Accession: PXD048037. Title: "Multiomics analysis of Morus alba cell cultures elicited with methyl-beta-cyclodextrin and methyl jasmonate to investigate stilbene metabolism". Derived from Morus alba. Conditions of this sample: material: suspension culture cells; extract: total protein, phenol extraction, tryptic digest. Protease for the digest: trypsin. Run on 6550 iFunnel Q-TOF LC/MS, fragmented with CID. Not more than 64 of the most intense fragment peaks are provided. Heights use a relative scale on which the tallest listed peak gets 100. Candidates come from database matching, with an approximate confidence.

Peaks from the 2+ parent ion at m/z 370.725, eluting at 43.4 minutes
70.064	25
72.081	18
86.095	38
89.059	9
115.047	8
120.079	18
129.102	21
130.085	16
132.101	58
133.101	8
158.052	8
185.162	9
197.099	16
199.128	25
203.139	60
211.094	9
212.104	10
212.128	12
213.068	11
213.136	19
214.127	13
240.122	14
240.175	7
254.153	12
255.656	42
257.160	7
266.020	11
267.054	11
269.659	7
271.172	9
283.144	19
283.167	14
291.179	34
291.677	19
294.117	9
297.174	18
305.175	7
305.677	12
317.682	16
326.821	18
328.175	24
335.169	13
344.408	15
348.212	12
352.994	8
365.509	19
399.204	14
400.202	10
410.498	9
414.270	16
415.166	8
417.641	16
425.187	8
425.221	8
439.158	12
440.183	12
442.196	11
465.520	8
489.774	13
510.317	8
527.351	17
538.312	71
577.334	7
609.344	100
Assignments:
y1 +L	132.101
y2 +A	203.139
b2 +GR	214.127
b3 +N	328.175
b4 +P	425.221
b5 +L	538.312
b5++	269.659
b6 +A	609.344
b6++	305.175
imm(P)	70.064
imm(L/I)	86.095
Rank 1: GRNPLAL [90%]
Modified residues: none; Elemental formula: C32H57N11O9; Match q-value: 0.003; Protein match: DEAD-box ATP-dependent RNA helicase 53 (L484_017721, W9T057); Residues: 174-180; Residues whose order the peaks leave open: G1-R2